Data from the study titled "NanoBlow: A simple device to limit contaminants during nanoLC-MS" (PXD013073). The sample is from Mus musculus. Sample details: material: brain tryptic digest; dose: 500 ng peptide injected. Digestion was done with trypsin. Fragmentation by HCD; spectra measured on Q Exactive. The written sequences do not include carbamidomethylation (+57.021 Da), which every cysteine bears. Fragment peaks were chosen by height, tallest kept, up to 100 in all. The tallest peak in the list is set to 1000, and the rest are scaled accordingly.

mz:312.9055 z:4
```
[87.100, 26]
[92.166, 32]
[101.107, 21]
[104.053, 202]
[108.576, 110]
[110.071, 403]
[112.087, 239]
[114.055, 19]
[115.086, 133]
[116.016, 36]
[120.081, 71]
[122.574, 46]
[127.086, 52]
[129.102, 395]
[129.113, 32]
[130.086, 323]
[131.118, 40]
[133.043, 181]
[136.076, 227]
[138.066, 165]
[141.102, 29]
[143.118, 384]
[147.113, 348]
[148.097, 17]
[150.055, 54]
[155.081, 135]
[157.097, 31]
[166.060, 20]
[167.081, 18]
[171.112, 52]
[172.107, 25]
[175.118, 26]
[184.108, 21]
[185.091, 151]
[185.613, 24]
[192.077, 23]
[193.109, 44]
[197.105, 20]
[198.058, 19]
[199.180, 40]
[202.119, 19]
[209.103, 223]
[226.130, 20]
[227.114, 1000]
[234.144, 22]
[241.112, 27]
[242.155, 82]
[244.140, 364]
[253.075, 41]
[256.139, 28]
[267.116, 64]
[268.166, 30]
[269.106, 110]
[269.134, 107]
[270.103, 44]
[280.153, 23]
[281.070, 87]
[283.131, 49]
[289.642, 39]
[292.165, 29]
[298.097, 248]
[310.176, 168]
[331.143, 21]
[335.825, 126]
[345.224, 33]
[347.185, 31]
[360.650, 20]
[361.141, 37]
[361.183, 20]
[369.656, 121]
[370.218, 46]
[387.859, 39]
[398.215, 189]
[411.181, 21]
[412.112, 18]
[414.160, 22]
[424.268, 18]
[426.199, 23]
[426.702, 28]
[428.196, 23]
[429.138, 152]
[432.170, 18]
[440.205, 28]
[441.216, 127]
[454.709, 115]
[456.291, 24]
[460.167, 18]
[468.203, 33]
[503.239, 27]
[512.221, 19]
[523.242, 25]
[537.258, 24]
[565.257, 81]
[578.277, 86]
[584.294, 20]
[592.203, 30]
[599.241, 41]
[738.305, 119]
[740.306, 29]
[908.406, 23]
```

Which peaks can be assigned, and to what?
147.113 → y1+
310.176 → y2+
441.216 → y3+
578.277 → y4+
289.642 → y4++
738.305 → y5+
369.656 → y5++
426.199 → y6++
908.406 → y7+
454.709 → y7++
503.239 → y8++
335.825 → y8+++
387.859 → y9+++
244.140 → b2+
122.574 → b2++
398.215 → b4+
129.102 → y1-H2O+
130.086 → y1-NH3+
292.165 → y2-H2O+
361.141 → y5-NH3++
226.130 → b2-H2O+
227.114 → b2-NH3+
370.218 → a4+
127.086 → PG-CO internal
143.118 → GL-CO internal
155.081 → PG internal
171.112 → GL internal
241.112 → HM-CO internal
268.166 → PGL internal
269.106 → HM internal
270.103 → CH-CO internal
298.097 → CH internal
331.143 → GLC internal
411.181 → LCH internal
424.268 → RPGL internal
428.196 → PGLC internal
429.138 → CHM internal
432.170 → HMY internal
468.203 → GLCH internal
565.257 → PGLCH internal
592.203 → CHMY internal
101.107 → imm(K)
104.053 → imm(M)
110.071 → imm(H)
112.087 → imm(R-NH3)
129.113 → imm(R)
133.043 → imm(C(cam))
136.076 → imm(Y)

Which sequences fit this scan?
SRPGLCHMYK (prob. 0.99)

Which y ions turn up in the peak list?
y1, y2, y3, y4, y5, y6, y7, y8 and y9.

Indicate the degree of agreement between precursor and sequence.
Error in ppm: +2.0 (calculated m/z 312.9049).

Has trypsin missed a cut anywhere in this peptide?
Zero missed sites.